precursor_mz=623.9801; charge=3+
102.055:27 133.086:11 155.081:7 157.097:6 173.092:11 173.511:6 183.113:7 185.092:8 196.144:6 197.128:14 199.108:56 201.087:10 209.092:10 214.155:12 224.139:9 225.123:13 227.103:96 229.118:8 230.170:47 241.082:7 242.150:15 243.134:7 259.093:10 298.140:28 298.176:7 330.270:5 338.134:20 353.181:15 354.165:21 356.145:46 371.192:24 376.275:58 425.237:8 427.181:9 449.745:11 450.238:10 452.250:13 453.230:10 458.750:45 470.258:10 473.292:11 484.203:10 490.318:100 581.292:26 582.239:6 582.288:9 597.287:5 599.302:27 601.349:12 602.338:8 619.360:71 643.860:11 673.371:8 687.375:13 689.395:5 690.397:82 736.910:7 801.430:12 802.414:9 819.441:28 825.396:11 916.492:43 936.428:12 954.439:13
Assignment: QLEVEPEEPEAENK[TMT6plex], near certain
Chemical formula: C77[13C]4H129N18[15N]O31
Calculated monoisotopic mass: 1868.9206 Da
Share of listed intensity explained: 89%
Cleavages seen: 11 of 13
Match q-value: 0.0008
Protein match: Lon protease homolog, mitochondrial (LONP1, P36776)
Position in protein: 219-232
Organism: Homo sapiens
Observed mass: 1868.918 Da
Peak assignments:
imm. E	102.06
int(EA-CO)	173.09
int(EP-CO)	199.11
int(EA)	201.09
int(EP-H2O)	209.09
a2	214.16
b2-H2O	224.14
b2-NH3	225.12
int(EP)	227.10
int(EV)	229.12
cleaved tag	230.17
int(EE-H2O)	241.08
b2	242.15
int(LE)	243.13
int(EE)	259.09
int(PEA)	298.14
int(EPE-H2O)	338.13
b3-H2O	353.18
b3-NH3	354.17
int(EPE)	356.15
b3	371.19
y1	376.28
int(EPEA)	427.18
y6-H2O²⁺	449.75
y6-NH3²⁺	450.24
b4-H2O	452.25
b4-NH3	453.23
y6²⁺	458.75
b4	470.26
y2-NH3	473.29
y2	490.32
b5-H2O	581.29
int(PEEPE)	582.24
b5	599.30
y3-H2O	601.35
y3-NH3	602.34
y3	619.36
y4-NH3	673.37
y4	690.40
y5-H2O	801.43
y5-NH3	802.41
y5	819.44
b7	825.40
y6	916.49
b8-H2O	936.43
b8	954.44

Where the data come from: Material from Homo sapiens was analysed. Sample conditions: material: pituitary tumour tissue; clinical group: non-functioning pituitary tumour; extract: TiO2 phosphopeptide enrichment; tmt channels: non-invasive/non-recurrent (126), invasive (127, 129), recurrent (130); fraction: bRPLC fraction 7. enzyme=trypsin. Tandem mass spectra were obtained on LTQ Orbitrap by means of HCD fragmentation.